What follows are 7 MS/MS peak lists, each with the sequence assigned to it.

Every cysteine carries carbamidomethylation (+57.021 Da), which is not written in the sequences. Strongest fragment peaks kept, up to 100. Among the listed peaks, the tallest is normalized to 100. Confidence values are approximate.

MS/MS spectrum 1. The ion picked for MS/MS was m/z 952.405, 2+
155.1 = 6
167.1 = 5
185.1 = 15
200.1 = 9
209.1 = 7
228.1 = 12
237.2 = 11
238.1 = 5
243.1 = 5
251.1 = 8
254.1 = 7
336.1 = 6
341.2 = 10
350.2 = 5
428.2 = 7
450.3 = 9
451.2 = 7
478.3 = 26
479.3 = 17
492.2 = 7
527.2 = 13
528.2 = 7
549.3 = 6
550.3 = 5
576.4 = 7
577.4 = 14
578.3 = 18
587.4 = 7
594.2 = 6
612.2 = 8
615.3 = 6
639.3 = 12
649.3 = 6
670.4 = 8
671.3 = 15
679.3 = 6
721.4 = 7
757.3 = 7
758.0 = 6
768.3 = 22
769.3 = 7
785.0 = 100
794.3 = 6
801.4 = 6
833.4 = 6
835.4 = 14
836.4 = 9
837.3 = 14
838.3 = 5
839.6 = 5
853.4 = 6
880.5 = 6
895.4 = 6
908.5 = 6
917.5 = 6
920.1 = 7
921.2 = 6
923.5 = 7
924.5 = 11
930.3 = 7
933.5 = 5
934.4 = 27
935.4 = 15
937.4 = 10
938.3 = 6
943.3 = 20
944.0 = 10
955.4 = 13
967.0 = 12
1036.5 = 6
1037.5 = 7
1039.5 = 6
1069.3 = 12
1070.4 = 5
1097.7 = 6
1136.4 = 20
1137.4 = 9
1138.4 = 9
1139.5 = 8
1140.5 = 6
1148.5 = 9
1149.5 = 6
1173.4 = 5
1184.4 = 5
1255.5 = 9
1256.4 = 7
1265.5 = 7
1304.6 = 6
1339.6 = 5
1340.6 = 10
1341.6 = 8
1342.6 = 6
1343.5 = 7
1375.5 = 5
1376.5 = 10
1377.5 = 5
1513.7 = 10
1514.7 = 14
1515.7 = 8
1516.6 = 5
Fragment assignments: 167.1 is y1-H2O; 185.1 is y1; 254.1 is y2-H2O; 336.1 is b3; 492.2 is y4; 639.3 is y5; 649.3 is b5; 768.3 is y6; 769.3 is y6 isotope; 785.0 is y13 2+; 835.4 is b7; 836.4 is b7 isotope; 937.4 is y8-NH3; 938.3 is y8-NH3 isotope; 943.3 is p-H2O 2+; 1069.3 is y9; 1070.4 is y9 isotope; 1136.4 is b10; 1137.4 is b10 isotope; 1184.4 is y10; 1255.5 is y11; 1256.4 is y11 isotope; 1265.5 is b11
Leading candidate: YGDFR[+10.0083]ADDADEFGYSR[+10.0083]
Estimated confidence: very high
Lower-ranked matches: nothing close
Theoretical neutral mass: 1902.7924 Da
From protein: Staphylococcal nuclease domain-containing protein 1 (SND1, Q7KZF4)
Observed mass: 1902.795 Da
Order not shown by the fragments: Y1-D3, F4-R5, D8-D10, G13-S15

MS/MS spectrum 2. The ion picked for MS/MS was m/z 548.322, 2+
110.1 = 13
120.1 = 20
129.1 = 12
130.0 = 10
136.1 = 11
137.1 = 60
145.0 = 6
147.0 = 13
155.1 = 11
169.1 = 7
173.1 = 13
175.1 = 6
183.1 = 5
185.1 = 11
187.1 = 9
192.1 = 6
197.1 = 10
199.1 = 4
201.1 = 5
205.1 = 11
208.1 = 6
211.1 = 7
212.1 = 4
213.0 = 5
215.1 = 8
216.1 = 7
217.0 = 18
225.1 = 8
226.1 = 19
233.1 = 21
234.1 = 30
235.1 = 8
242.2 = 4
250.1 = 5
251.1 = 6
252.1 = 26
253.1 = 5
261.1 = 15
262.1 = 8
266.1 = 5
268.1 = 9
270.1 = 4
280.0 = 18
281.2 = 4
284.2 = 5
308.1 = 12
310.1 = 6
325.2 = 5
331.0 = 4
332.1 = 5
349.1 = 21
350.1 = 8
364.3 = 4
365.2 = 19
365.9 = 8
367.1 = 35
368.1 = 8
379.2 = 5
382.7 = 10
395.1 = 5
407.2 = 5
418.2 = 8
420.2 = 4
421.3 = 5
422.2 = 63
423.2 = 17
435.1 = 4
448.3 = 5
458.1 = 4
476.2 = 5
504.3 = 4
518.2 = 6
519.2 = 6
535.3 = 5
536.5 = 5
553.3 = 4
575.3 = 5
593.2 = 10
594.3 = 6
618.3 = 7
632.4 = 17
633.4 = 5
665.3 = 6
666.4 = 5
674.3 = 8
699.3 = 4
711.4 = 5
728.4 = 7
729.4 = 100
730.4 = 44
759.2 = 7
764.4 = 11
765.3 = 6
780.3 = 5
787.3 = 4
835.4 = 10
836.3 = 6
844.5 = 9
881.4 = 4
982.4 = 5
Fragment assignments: 137.1 is y1-H2O; 155.1 is y1; 226.1 is y2; 234.1 is b2-H2O; 252.1 is b2; 268.1 is y5 2+; 308.1 is y3-NH3; 325.2 is y3; 349.1 is b3-H2O; 365.2 is y7 2+; 367.1 is b3; 368.1 is b3 isotope; 422.2 is y4; 423.2 is y4 isotope; 535.3 is y5; 632.4 is y6; 633.4 is y6 isotope; 674.3 is b6; 711.4 is y7-H2O; 729.4 is y7; 730.4 is y7 isotope; 844.5 is y8
Leading candidate: DK[+8.0142]DPPIPVAK[+8.0142]
Estimated confidence: very high
Lower-ranked matches: nothing close
Theoretical neutral mass: 1094.6307 Da
From protein: Protein disulfide-isomerase A4 (PDIA4, P13667)
Observed mass: 1094.629 Da
Order not shown by the fragments: D1-K2

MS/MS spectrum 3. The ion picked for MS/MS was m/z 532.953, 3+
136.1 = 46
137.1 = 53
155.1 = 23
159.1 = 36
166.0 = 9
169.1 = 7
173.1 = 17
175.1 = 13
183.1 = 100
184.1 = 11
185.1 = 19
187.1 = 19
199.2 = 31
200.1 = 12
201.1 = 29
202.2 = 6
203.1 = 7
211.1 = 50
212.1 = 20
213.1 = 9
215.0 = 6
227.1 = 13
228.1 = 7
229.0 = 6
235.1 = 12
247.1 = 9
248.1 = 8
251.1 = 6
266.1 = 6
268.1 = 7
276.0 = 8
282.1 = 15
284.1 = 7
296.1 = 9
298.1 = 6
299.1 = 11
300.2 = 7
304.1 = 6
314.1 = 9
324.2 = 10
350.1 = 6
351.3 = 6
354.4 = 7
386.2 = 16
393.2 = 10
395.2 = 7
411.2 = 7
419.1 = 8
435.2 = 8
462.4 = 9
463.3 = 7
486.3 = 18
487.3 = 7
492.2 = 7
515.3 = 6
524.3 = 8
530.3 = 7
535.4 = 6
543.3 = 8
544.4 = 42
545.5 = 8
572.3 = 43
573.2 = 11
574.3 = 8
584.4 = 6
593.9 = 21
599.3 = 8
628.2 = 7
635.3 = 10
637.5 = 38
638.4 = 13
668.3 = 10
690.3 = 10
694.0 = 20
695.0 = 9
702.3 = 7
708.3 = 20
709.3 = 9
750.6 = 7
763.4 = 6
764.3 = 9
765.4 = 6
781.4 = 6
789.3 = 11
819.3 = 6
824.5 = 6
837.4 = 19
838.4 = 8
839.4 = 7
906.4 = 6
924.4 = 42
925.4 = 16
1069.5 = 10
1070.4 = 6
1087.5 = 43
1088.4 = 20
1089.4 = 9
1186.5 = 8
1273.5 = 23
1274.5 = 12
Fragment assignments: 136.1 is imm. Y; 137.1 is y1-H2O; 155.1 is y1; 183.1 is a2; 211.1 is b2; 212.1 is y2; 282.1 is y3-NH3; 296.1 is a3; 299.1 is y3; 324.2 is b3; 386.2 is y4; 393.2 is b4-H2O; 411.2 is b4; 419.1 is y8 2+; 492.2 is b5-H2O; 515.3 is y5; 544.4 is y10 2+; 572.3 is y6; 573.2 is y6 isotope; 593.9 is y11 2+; 637.5 is y12 2+; 690.3 is y7-H2O; 694.0 is y13 2+; 708.3 is y7; 709.3 is y7 isotope; 750.6 is y14 2+; 819.3 is y8-H2O; 837.4 is y8; 838.4 is y8 isotope; 906.4 is y9-H2O; 924.4 is y9; 925.4 is y9 isotope; 1069.5 is y10-H2O; 1087.5 is y10; 1088.4 is y10 isotope; 1186.5 is y11; 1273.5 is y12; 1274.5 is y12 isotope
Leading candidate: PLISVYSEK[+8.0142]GESSGK[+8.0142]
Estimated confidence: very high
Lower-ranked matches: nothing close
Theoretical neutral mass: 1595.8378 Da
From protein: Large ribosomal subunit protein uL4 (RPL4, P36578)
Observed mass: 1595.837 Da
Order not shown by the fragments: none

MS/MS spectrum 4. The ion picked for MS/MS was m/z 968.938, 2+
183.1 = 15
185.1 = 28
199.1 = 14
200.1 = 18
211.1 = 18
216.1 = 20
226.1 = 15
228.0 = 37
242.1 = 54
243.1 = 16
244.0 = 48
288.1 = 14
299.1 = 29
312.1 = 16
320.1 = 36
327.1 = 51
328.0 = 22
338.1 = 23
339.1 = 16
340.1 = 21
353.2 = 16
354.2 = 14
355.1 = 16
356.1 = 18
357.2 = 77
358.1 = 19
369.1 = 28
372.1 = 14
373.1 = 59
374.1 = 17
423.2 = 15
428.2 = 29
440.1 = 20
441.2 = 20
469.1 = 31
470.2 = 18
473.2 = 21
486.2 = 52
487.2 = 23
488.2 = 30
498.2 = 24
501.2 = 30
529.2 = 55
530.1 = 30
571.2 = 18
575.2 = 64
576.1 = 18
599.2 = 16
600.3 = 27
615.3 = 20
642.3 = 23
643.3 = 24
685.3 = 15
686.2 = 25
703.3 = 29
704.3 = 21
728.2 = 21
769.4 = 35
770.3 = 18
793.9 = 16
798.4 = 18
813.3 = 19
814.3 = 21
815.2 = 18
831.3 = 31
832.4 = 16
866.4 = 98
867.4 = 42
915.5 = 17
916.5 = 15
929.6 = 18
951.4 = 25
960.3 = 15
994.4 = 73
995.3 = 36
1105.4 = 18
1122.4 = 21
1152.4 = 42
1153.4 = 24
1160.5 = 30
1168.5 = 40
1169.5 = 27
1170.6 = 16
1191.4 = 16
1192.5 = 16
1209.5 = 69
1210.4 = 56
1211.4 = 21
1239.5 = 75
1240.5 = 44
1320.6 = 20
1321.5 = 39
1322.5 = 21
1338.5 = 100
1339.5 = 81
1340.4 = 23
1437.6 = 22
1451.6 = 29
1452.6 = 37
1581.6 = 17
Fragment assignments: 200.1 is a2; 211.1 is b2-NH3; 228.0 is b2; 242.1 is y2; 340.1 is b3-NH3 or y3-NH3; 357.2 is y3 or b3; 469.1 is b4-NH3; 486.2 is b4; 487.2 is b4 isotope; 488.2 is y4; 571.2 is a5; 575.2 is y5; 576.1 is y5 isotope; 599.2 is b5; 685.3 is y6-H2O; 686.2 is y6-NH3; 703.3 is y6; 728.2 is b6; 798.4 is b7-NH3; 814.3 is y7-NH3; 831.3 is y7; 832.4 is y7 isotope; 994.4 is y8; 995.3 is y8 isotope; 1122.4 is y9; 1209.5 is y10; 1210.4 is y10 isotope; 1338.5 is y11; 1339.5 is y11 isotope; 1451.6 is y12
Leading candidate: INEELESQYQQSMDSK[+8.0142]
Estimated confidence: high
Lower-ranked matches: INEELESQYQQSDMSK[+8.0142] [very low]
The order of two neighbouring residues is in doubt.
Theoretical neutral mass: 1935.8611 Da
From protein: Small acidic protein (SMAP, O00193)
Observed mass: 1935.861 Da
Order not shown by the fragments: I1-N2, M13-D14, S15-K16

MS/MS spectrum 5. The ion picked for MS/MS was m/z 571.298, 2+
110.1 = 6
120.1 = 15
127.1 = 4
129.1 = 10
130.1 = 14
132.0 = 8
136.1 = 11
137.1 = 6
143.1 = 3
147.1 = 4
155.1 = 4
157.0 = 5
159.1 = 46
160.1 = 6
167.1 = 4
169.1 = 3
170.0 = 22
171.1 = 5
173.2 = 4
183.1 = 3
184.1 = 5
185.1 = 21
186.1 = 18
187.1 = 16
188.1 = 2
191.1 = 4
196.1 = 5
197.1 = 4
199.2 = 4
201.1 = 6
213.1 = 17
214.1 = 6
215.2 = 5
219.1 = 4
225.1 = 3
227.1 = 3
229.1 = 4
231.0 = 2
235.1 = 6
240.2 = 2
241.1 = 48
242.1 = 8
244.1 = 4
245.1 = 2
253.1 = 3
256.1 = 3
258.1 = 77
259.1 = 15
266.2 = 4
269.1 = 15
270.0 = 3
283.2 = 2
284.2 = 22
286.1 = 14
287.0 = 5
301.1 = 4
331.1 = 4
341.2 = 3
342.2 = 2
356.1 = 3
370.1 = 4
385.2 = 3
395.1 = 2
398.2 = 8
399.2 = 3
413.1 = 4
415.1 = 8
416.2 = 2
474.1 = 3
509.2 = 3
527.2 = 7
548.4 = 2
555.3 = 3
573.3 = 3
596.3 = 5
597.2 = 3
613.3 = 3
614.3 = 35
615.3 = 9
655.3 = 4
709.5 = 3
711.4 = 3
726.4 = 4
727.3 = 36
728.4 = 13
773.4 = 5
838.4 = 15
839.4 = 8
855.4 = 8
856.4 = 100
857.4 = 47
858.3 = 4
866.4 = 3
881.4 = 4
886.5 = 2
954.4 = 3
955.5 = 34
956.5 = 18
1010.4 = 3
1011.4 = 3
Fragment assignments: 167.1 is y1-H2O; 185.1 is y1; 258.1 is a2; 266.2 is y2-H2O; 269.1 is b2-NH3; 284.2 is y2; 286.1 is b2; 413.1 is y3; 415.1 is b3; 416.2 is b3 isotope; 509.2 is y4-H2O; 527.2 is y4; 596.3 is y5-H2O; 614.3 is y5; 615.3 is b5; 711.4 is b6-H2O; 727.3 is y6; 728.4 is y6 isotope; 838.4 is y7-H2O; 856.4 is y7; 857.4 is y7 isotope; 955.5 is y8; 956.5 is y8 isotope
Leading candidate: WVEISNEVR[+10.0083]
Estimated confidence: very high
Lower-ranked matches: nothing close
Theoretical neutral mass: 1140.5803 Da
From protein: Nucleolar transcription factor 1 (UBTF, P17480)
Observed mass: 1140.581 Da
Order not shown by the fragments: none

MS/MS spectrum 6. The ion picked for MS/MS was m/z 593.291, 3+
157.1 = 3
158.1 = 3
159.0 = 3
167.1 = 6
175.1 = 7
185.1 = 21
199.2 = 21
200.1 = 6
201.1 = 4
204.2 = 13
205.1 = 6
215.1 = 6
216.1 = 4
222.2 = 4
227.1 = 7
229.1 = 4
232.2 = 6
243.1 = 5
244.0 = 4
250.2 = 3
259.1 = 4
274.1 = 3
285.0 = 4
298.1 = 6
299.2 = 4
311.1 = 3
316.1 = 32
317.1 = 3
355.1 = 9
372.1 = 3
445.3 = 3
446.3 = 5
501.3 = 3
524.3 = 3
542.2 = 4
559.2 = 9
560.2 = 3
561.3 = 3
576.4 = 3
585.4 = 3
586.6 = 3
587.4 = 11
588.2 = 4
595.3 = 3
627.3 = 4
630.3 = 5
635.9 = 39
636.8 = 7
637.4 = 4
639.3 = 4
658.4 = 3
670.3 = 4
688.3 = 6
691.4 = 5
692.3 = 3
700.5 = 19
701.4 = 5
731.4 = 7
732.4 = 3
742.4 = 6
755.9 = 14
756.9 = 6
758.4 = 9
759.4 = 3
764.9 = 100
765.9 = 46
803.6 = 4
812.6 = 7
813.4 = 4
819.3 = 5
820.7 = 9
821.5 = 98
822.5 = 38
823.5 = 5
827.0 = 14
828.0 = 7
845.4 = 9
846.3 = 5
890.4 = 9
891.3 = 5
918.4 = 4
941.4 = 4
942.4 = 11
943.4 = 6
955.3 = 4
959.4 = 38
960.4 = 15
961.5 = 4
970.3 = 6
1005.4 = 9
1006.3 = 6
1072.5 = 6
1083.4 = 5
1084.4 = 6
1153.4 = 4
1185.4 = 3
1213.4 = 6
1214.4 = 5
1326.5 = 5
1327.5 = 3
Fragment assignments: 167.1 is y1-H2O; 185.1 is y1; 222.2 is a2; 232.2 is b2-H2O; 250.2 is b2; 298.1 is y2-H2O; 316.1 is y2; 559.2 is y4; 560.2 is y4 isotope; 587.4 is p-H2O 3+; 635.9 is y10 2+; 688.3 is y5; 700.5 is y11 2+; 755.9 is y12-H2O 2+; 764.9 is y12 2+; 819.3 is y6; 821.5 is y13 2+; 890.4 is y7; 891.3 is y7 isotope; 942.4 is b8-NH3; 943.4 is b8-NH3 isotope; 959.4 is b8; 960.4 is b8 isotope; 1005.4 is y8; 1006.3 is y8 isotope
Leading candidate: K[+8.0142]IEEVR[+10.0083]DAMENEMR[+10.0083]
Estimated confidence: very high
Lower-ranked matches: nothing close
Theoretical neutral mass: 1776.8493 Da
From protein: MICOS complex subunit MIC60 (IMMT, Q16891)
Observed mass: 1776.851 Da
Order not shown by the fragments: V5-R6, N11-E12

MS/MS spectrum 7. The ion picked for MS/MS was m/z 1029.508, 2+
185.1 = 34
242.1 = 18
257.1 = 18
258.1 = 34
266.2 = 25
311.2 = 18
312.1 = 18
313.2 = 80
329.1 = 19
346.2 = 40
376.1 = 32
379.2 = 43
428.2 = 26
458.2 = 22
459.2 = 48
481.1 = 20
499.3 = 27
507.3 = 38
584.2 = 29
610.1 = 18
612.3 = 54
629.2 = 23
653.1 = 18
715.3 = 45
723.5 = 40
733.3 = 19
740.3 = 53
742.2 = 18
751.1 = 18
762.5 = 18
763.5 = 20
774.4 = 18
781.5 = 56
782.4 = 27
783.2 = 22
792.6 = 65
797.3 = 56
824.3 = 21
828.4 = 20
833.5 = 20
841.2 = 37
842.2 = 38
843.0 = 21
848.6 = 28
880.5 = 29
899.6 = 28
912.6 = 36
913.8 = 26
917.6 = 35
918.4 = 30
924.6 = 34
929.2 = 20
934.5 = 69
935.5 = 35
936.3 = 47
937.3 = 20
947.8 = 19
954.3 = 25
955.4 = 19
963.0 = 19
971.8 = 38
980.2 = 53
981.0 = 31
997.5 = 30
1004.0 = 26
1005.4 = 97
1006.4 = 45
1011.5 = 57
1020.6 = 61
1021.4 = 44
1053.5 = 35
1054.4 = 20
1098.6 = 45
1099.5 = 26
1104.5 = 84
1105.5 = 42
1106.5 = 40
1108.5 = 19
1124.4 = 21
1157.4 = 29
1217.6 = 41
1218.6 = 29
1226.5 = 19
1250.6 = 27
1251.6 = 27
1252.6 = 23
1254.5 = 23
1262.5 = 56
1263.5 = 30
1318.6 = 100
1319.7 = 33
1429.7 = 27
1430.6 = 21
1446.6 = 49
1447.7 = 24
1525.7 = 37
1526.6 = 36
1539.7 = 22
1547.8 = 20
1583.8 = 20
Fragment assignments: 185.1 is y1; 242.1 is y2; 313.2 is y3; 376.1 is b3; 428.2 is y4; 584.2 is a5; 612.3 is y6; 740.3 is y7; 792.6 is y15 2+; 797.3 is y8; 824.3 is b7-NH3; 841.2 is b7; 842.2 is y16 2+; 899.6 is y17 2+; 934.5 is y9; 935.5 is y9 isotope; 936.3 is b8-H2O; 954.3 is b8; 955.4 is b8 isotope; 1005.4 is y10; 1006.4 is y10 isotope; 1020.6 is p-H2O 2+; 1053.5 is b9; 1054.4 is b9 isotope; 1104.5 is y11; 1105.5 is y11 isotope; 1124.4 is b10; 1217.6 is y12; 1218.6 is y12 isotope; 1318.6 is y13; 1319.7 is y13 isotope; 1429.7 is y14-NH3 or b13-NH3; 1446.6 is y14 or b13; 1583.8 is y15
Leading candidate: MEDVHQTLVAHGQALDAGR[+10.0083]
Estimated confidence: very high
Lower-ranked matches: nothing close
Theoretical neutral mass: 2056.9988 Da
From protein: Breast cancer anti-estrogen resistance protein 1 (BCAR1, P56945)
Observed mass: 2057.001 Da
Order not shown by the fragments: M1-E2, H5-Q6, A14-L15

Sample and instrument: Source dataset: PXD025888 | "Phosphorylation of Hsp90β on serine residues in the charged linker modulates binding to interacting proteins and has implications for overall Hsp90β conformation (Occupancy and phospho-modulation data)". Sample origin: Homo sapiens. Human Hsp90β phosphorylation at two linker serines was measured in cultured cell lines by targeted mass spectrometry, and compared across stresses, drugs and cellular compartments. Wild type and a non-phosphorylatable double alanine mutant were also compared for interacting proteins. Spectra from Orbitrap Fusion. The fragment scans are low resolution (about ±0.5 m/z).